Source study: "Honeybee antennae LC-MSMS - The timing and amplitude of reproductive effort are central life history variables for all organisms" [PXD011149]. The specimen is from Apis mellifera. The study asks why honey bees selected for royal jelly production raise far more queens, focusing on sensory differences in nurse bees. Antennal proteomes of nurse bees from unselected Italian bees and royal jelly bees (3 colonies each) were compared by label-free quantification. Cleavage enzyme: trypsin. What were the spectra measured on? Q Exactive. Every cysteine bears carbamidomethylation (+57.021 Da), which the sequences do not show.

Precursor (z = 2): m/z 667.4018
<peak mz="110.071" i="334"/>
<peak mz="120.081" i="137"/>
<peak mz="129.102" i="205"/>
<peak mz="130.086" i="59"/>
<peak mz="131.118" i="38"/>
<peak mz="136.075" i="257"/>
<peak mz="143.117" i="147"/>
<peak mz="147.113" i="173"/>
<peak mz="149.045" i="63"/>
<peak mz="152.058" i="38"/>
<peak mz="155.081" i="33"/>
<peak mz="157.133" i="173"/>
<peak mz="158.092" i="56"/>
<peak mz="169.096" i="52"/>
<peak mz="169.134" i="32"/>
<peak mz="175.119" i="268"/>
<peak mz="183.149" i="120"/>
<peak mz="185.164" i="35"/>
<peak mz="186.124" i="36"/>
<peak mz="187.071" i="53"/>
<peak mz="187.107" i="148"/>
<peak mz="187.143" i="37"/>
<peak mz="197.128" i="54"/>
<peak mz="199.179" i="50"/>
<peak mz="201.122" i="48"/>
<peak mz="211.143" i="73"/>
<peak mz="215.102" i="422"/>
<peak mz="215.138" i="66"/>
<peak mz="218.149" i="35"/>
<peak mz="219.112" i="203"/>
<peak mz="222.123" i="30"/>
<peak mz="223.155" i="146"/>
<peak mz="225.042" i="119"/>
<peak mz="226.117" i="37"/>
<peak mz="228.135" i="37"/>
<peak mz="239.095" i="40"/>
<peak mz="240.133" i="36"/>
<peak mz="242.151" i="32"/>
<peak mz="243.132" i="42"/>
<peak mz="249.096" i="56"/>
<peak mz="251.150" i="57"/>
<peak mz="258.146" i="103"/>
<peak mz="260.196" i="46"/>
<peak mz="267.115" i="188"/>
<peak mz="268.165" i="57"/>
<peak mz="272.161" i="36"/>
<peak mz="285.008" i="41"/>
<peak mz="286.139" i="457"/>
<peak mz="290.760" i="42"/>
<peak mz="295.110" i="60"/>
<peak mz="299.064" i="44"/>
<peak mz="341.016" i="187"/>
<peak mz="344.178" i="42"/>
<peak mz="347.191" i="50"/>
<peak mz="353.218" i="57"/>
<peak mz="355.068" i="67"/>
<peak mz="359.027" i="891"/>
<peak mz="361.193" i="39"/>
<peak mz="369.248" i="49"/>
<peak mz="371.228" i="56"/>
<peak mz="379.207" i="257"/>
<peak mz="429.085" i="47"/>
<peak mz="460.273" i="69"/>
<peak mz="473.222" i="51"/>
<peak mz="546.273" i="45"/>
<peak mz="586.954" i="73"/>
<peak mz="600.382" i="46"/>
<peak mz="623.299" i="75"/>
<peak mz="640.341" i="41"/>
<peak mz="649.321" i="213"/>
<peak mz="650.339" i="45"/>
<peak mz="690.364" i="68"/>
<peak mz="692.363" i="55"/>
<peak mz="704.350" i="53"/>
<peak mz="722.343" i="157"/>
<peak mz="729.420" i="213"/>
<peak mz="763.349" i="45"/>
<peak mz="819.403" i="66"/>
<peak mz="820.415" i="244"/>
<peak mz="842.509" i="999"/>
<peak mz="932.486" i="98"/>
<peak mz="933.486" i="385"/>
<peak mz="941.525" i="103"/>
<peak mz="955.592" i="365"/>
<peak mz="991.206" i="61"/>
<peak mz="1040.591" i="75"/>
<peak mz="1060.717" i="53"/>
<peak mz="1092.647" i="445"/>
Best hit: IQHILEQLAIR (secure)
Mods: none; Formula: C60H104N18O16; Precursor mass error: +1.0 ppm; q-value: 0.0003; Organism: Apis mellifera; Order not shown by the fragments: I1-Q2, Q7-I10
Peak assignments:
110.071 → imm. H
158.092 → y1-NH3
175.119 → y1
242.151 → b2
361.193 → b3-H2O
379.207 → b3
600.382 → y5
729.420 → y6
842.509 → y7
955.592 → y8
1092.647 → y9
Another precursor seems to contribute: VDAIIETELAEK/2 at m/z 665.86, with y1 147.113, b2 215.102, b3 286.139, y3 347.191, y4 460.273, y6 690.364, y7 819.403, y8 932.486